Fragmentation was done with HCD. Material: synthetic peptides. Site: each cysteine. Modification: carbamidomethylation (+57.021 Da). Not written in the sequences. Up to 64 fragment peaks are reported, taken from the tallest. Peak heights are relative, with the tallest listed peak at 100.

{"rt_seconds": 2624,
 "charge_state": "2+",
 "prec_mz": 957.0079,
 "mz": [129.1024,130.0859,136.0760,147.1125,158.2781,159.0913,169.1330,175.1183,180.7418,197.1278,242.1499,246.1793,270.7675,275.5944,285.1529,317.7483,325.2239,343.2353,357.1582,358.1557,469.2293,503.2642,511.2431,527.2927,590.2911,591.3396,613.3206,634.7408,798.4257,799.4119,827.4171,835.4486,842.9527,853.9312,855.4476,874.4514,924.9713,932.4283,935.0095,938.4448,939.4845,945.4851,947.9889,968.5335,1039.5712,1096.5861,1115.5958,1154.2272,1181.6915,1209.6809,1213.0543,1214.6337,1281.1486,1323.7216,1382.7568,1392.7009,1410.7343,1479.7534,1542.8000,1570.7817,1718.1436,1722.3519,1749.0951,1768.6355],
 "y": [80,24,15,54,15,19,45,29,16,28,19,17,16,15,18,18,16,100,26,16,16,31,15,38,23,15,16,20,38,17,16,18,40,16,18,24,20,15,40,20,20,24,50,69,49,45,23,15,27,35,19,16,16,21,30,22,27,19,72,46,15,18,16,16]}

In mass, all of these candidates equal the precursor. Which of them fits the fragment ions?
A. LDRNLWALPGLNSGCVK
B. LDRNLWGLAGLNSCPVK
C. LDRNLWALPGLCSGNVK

Final answer: B, LDRNLWGLAGLNSCPVK.

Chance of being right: 98%
Peak annotations:
147.1125 y1
246.1793 y2
343.2353 y3
503.2642 y4
590.2911 y5
874.4514 y8
945.4851 y9
1115.5958 y11
842.9527 y15++
798.4257 b6
855.4476 b7
968.5335 b8
1039.5712 b9
1096.5861 b10
1209.6809 b11
1323.7216 b12
1410.7343 b13
1570.7817 b14
129.1024 y1-H2O
130.0859 y1-NH3
325.2239 y3-H2O
799.4119 y7-H2O
1382.7568 a13
947.9889 prec-H2O++
169.1330 int(PV-CO)
197.1278 int(PV)
242.1499 int(GLA)
357.1582 int(CPV)
159.0913 Imm-W